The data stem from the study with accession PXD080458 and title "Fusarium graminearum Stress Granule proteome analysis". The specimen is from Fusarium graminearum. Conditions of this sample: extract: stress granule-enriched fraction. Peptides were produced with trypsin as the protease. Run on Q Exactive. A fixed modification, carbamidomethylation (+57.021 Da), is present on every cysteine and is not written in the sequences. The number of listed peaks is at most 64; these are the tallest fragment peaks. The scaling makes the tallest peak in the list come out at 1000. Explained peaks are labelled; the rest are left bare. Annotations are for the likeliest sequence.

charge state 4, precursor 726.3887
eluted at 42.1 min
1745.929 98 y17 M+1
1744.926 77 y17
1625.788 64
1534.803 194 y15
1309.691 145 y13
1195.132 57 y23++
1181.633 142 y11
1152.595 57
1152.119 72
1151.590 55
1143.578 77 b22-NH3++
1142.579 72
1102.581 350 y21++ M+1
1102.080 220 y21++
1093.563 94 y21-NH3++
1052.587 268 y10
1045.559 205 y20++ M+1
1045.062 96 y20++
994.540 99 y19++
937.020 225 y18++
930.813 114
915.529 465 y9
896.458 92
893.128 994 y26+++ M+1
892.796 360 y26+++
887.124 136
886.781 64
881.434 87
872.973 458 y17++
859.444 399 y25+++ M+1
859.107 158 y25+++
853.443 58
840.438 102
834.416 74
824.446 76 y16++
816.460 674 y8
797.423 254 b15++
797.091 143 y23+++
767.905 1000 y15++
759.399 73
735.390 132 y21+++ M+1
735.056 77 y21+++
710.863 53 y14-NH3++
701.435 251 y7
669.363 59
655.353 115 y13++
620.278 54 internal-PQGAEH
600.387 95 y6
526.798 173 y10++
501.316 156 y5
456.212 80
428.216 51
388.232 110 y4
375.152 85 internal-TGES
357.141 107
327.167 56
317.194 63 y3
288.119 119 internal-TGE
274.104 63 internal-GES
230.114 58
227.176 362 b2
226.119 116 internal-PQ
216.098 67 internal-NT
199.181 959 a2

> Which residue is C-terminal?
R = arginine.

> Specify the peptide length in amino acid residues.
28 residues.

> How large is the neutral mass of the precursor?
(m/z − 1.00728) × 4 = 2901.526 Da.

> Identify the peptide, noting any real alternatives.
{"LLTGESVNTDKPLPQGAEHVDTVLAAAR": 0.99}